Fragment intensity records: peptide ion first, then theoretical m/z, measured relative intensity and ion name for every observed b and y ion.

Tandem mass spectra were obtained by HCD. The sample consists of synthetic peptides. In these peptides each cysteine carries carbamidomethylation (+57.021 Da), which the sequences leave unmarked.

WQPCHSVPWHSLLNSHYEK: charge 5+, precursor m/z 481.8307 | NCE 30
147.113	81	y1
220.113	9	y3(2+)
288.642	16	y4(2+)
315.145	42	b2
332.158	11	y5(2+)
409.875	36	y10(3+)
439.219	53	y3
445.722	26	y7(2+)
502.264	29	y8(2+)
504.253	75	y12(3+)
537.276	13	y13(3+)
545.780	40	y9(2+)
576.278	47	y4
611.973	28	y15(3+)
614.309	100	y10(2+)
663.310	40	y5
707.349	13	y11(2+)
755.875	47	y12(2+)
777.353	51	y6
890.437	41	y7
1003.521	11	y8
1090.553	36	y9

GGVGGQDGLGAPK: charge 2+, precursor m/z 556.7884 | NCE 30
115.050	4	b2
147.113	30	y1
214.119	21	b3
244.166	61	y2
271.140	14	b4
315.203	8	y3
328.162	3	b5
329.182	4	y7(2+)
372.224	19	y4
421.722	5	y9(2+)
450.233	10	y10(2+)
499.767	13	y11(2+)
528.278	4	y12(2+)
542.330	16	y6
657.357	28	y7
785.415	17	y8
842.437	34	y9
869.411	5	b11
899.458	100	y10
998.527	5	y11

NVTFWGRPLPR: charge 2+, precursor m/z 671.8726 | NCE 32
175.119	96	y1
214.119	83	b2
272.172	28	y2
315.166	29	b3
462.235	10	b4
482.309	100	y4
514.793	23	y8(2+)
565.317	40	y9(2+)
614.851	15	y10(2+)
648.314	11	b5
695.431	10	y6
861.437	33	b7
881.510	15	y7
958.489	49	b8
1028.579	16	y8
1071.573	33	b9
1129.626	31	y9
1168.626	19	b10

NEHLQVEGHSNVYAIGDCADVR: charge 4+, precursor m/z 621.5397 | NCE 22
175.119	3	y1
244.093	1	b2
274.187	8	y2
310.645	7	y5(2+)
368.158	5	y6(2+)
389.214	6	y3
396.669	14	y7(2+)
453.211	13	y8(2+)
454.217	2	b8(2+)
460.251	12	y4
488.729	1	y9(2+)
494.236	2	b4
503.236	7	b13(3+)
526.915	9	b14(3+)
564.609	3	b15(3+)
570.261	3	y10(2+)
583.617	4	b16(3+)
620.282	14	y5
623.284	5	b11(2+)
672.818	28	b12(2+)
735.309	10	y6
737.324	5	b20(3+)
747.355	4	y20(3+)
754.350	28	b13(2+)
789.868	100	b14(2+)
790.370	76	y21(3+)
792.331	39	y7
846.410	13	b15(2+)
874.921	5	b16(2+)
905.415	5	y8
932.435	6	b17(2+)
976.452	2	y9

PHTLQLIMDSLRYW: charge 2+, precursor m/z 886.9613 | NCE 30
205.097	2	y1
235.119	100	b2
336.167	13	b3
368.160	2	y2
449.251	6	b4
524.262	3	y3
542.268	1	y8(2+)
577.309	10	b5
637.346	2	y4
690.393	11	b6
703.385	6	b12(2+)
724.378	19	y5
784.916	4	b13(2+)
803.477	6	b7
838.435	16	y13(2+)
839.405	8	y6
934.518	2	b8
970.445	18	y7
1049.545	3	b9
1083.529	19	y8
1136.577	1	b10
1196.613	17	y9
1249.661	1	b11
1324.672	15	y10
1405.762	1	b12
1437.756	15	y11
1538.804	25	y12
1675.862	1	y13